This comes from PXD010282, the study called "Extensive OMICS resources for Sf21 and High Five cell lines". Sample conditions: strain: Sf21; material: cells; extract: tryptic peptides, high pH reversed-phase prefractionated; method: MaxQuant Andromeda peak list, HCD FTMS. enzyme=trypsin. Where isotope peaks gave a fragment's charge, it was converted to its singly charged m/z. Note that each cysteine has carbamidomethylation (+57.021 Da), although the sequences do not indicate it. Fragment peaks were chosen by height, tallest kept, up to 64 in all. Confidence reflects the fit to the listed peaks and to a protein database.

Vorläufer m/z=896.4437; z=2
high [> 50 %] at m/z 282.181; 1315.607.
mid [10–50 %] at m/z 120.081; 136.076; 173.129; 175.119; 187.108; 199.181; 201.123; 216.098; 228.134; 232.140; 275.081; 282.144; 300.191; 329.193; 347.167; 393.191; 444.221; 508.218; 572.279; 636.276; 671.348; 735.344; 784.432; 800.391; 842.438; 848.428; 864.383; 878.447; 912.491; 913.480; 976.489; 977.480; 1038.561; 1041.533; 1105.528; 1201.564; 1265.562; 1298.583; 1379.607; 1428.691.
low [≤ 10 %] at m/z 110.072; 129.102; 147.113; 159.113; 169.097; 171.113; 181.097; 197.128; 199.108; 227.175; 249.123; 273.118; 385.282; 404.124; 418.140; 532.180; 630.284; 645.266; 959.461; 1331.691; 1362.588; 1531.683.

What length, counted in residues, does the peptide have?
The peptide is 15 residues long.

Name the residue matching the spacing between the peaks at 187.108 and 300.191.
Difference 113.083, in line with leucine or isoleucine (L/I) (residue mass 113.084).

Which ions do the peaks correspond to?
- 175.119: y1
- 393.191: y3
- 508.218: y4
- 636.276: y5
- 735.344: y6
- 848.428: y7
- 976.489: y8
- 1105.528: y9
- 1265.562: y10
- 1379.607: y11
- 187.108: b2
- 300.191: b3
- 329.193: y3-CH4SO
- 444.221: y4-CH4SO
- 572.279: y5-CH4SO
- 671.348: y6-CH4SO
- 784.432: y7-CH4SO
- 912.491: y8-CH4SO
- 959.461: y8-NH3
- 1041.533: y9-CH4SO
- 1201.564: y10-CH4SO
- 1315.607: y11-CH4SO
- 1362.588: y11-NH3
- 1428.691: y12-CH4SO
- 169.097: b2-H2O
- 282.181: b3-H2O
- 159.113: a2
- 404.124: NCE internal
- 418.140: CEQ internal
- 532.180: NCEQ internal

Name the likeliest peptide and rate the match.
VSLINCEQLVQDAM(ox)R
Confidence: 0.99
Other possibilities: none close

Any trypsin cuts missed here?
Count: 0.

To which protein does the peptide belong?
Alanine--tRNA ligase (LOC118275395, A0A9R0DQA9, Spodoptera frugiperda), residues 957 to 971 (shared; other genes: 1).

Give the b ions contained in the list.
b2 and b3.

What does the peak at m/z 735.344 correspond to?
Peak m/z 735.344 -> y6: the last 6 residues (VQDAMR), charge 1+.